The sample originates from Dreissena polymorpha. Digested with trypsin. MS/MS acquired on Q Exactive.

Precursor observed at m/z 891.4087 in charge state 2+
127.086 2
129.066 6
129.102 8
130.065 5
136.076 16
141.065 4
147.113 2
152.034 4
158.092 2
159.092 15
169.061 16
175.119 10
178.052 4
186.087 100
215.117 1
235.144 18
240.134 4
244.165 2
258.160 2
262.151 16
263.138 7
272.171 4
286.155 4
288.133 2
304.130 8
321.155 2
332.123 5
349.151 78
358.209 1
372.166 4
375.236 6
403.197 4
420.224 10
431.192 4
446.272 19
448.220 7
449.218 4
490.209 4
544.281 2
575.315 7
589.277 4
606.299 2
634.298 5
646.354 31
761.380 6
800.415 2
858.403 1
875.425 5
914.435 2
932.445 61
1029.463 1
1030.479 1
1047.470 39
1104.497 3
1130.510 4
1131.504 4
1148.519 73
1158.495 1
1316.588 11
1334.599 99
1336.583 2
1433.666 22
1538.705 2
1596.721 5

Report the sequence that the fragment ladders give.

The neutral mass is 1780.803 Da for the 2+ precursor at m/z 891.4087.

In the y series, reading runs from the C-terminus and begins at water plus a proton (19.018):
y1 175.119: +156.101 = R
y2 262.151: +87.032 = S
y3 375.236: +113.085 = L/I
y4 446.272: +71.036 = A
y5 575.315: +129.043 = E
y6 646.354: +71.039 = A
y7 761.380: +115.026 = D
y8 875.425: +114.045 = N
y9 932.445: +57.020 = G
y10 1047.470: +115.025 = D
y11 1148.519: +101.049 = T
y12 1334.599: +186.080 = W
y13 1433.666: +99.067 = V
y14 1596.721: +163.055 = Y
Gap from the last y ion to MH+: 185.09 = a gap that fits A + N, or G + Q (order open)

b ions: N-terminus first, starting mass one proton (1.007):
b2 186.087: +185.080 = a gap that fits A + N, or G + Q (order open)
b3 349.151: +163.064 = Y
b4 448.220: +99.069 = V
b5 634.298: +186.078 = W

These steps get as far as {185.080}YVWTDGNDAEALSR, leaving the gaps open. Mass does not tell L from I, so L stands for either.

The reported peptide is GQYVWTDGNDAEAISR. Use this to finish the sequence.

GQ weighs 185.080, for the gap of 185.080.
The whole peptide comes to 1780.802 Da, against 1780.803 measured.

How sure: 99%
Assigned peaks:
175.119 → y1
262.151 → y2
375.236 → y3
446.272 → y4
575.315 → y5
646.354 → y6
761.380 → y7
875.425 → y8
932.445 → y9
1047.470 → y10
1148.519 → y11
1334.599 → y12
1433.666 → y13
1596.721 → y14
186.087 → b2
349.151 → b3
448.220 → b4
634.298 → b5
358.209 → y3-NH3
858.403 → y8-NH3
914.435 → y9-H2O
1029.463 → y10-H2O
1130.510 → y11-H2O
1316.588 → y12-H2O
169.061 → b2-NH3
332.123 → b3-NH3
431.192 → b4-NH3
158.092 → a2
321.155 → a3
420.224 → a4
235.144 → internal YV-CO
258.160 → internal VW-CO
263.138 → internal YV
286.155 → internal VW
288.133 → internal WT
449.218 → internal YVW
136.076 → immonium Y
159.092 → immonium W
1131.504 → y11-H2O isotope